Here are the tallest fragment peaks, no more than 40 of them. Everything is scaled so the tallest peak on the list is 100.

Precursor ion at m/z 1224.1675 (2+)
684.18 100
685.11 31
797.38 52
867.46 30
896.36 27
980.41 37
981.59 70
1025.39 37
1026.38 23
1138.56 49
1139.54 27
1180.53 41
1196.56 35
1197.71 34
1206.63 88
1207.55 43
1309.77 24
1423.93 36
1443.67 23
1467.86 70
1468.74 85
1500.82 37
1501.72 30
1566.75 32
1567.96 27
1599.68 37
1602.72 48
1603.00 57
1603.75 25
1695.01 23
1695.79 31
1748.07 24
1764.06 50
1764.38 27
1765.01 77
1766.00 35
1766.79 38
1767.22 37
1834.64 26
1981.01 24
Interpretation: VAALLDVAQVSEIIEVISSDTFK - firm, 99%
Mods: none; Formula: C110H183N25O37; Monoisotopic mass: 2446.3207 Da; Intensity explained: 37%; Precursor neutral mass: 2446.320 Da
Peak labels:
684.18	y6
1467.86	y13
797.38	y7
1764.06	b17
1138.56	y10
1025.39	y9
980.41	b10
1196.56	b12
1566.75	y14
685.11	y6 13C
896.36	y8
1139.54	y10 13C
1309.77	b13
1026.38	y9 13C
1695.01	y15

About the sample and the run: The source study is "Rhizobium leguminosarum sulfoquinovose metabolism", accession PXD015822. Sample: Rhizobium cf. leguminosarum. The sample: material: whole cell lysate; treatment: sulfoquinovose. The digesting enzyme was trypsin. Tandem mass spectra were obtained on LTQ Orbitrap Elite by means of CID fragmentation. MS2 resolution: low (0.5 m/z tolerance).